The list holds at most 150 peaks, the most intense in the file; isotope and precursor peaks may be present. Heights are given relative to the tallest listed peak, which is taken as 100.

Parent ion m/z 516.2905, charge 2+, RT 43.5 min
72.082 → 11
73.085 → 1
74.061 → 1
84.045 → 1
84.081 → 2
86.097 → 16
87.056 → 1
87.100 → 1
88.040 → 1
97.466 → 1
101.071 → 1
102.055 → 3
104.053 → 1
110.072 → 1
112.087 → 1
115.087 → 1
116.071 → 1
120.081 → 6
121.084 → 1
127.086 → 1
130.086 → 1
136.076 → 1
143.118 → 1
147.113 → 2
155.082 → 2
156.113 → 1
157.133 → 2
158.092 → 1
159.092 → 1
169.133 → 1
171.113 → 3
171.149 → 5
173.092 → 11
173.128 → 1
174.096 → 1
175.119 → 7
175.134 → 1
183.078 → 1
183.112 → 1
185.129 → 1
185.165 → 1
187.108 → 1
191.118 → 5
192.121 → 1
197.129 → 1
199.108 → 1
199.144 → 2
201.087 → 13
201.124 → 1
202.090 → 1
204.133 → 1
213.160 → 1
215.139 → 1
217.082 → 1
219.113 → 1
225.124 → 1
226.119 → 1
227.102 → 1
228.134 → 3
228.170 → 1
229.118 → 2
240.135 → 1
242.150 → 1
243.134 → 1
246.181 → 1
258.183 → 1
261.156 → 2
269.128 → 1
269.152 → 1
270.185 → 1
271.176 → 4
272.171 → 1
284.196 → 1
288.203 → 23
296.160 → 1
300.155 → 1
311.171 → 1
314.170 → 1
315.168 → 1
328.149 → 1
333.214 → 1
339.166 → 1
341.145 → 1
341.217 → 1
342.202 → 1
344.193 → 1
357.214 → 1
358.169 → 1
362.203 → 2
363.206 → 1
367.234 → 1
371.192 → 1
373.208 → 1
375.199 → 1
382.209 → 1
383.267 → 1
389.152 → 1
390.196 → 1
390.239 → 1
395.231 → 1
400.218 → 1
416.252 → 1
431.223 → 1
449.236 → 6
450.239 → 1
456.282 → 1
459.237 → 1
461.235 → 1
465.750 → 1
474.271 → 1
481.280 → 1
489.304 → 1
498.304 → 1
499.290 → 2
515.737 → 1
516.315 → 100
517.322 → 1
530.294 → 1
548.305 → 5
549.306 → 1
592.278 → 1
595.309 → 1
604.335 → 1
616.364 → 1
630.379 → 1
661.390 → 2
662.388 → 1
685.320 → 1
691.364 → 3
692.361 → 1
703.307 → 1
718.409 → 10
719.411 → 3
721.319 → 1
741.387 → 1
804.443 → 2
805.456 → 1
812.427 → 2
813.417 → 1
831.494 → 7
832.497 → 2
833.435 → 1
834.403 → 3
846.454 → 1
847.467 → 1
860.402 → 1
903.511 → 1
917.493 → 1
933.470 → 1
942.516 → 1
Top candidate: GAVLSDVGSVK
Probability: 99%
PTMs: none | Molecular formula: C44H78N12O16 | Explained intensity: 14% | Backbone bonds with an ion: 9 of 10 | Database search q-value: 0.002 | Protein match: prephenate dehydrogenase (EHO51_09315, A0A3G8M4N3) | Neutral mass: 1030.566 Da
Interpreted peaks: 72.082 = immonium V, 73.085 = immonium V isotope, 84.081 = immonium K-NH3, 86.097 = immonium L/I, 87.100 = immonium L/I isotope, 88.040 = immonium D, 101.071 = a2, 130.086 = y1-NH3, 147.113 = y1, 228.134 = b3, 228.170 = y2-H2O, 246.181 = y2, 284.196 = AVL internal, 333.214 = y3, 341.217 = b4, 373.208 = y4-NH3, 390.239 = y4, 489.304 = y5, 604.335 = y6, 691.364 = y7, 692.361 = y7 isotope, 804.443 = y8, 903.511 = y9

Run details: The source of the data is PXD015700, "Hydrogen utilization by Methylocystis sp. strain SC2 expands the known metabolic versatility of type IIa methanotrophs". The sample comes from Methylocystis hydrogenophila. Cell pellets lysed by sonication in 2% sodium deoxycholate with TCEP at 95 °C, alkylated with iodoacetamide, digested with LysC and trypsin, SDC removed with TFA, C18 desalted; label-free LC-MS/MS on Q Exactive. Conditions of this sample: strain: SC2; material: cells. Proteolysis: trypsin. Data were collected on Q Exactive.